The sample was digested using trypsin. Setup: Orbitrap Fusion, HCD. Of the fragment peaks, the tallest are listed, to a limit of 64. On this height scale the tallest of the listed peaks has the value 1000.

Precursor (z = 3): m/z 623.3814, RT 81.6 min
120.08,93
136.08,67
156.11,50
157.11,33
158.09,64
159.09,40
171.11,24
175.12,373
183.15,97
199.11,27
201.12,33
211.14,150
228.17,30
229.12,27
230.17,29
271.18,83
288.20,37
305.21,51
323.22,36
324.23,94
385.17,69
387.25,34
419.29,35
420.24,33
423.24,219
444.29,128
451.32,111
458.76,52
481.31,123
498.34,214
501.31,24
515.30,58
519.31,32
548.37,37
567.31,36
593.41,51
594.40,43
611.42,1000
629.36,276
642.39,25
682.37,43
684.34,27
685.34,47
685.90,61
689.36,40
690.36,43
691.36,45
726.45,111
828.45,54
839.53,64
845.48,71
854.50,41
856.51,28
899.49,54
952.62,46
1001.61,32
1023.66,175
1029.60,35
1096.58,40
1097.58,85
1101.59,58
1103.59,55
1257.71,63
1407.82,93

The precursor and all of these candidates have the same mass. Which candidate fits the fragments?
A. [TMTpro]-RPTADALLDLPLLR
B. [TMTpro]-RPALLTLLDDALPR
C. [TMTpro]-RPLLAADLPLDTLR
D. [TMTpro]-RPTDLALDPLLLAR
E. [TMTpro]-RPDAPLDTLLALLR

Final answer: A, [TMTpro]-RPTADALLDLPLLR.

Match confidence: 99%
Annotation: y1 (175.12); y2 (288.20); y4 (498.34); y5 (611.42); y6 (726.45); y7 (839.53); y8 (952.62); y9 (1023.66); y13 (1407.82); b5 (845.48); b5++ (423.24); b6++ (458.76); b7 (1029.60); b7++ (515.30); b9 (1257.71); b9++ (629.36); b10++ (685.90); y1-H2O (157.11); y1-NH3 (158.09); y2-NH3 (271.18); y4-NH3 (481.31); y5-NH3 (594.40); b3-NH3 (642.39); b5-NH3 (828.45); b6-NH3 (899.49); a7 (1001.61); internal PT-CO (171.11); internal LP-CO (183.15); internal PT (199.11); internal LD-CO (201.12); internal LP (211.14); internal LD (229.12); internal LPL (324.23); internal PTAD (385.17); tag ion (305.21)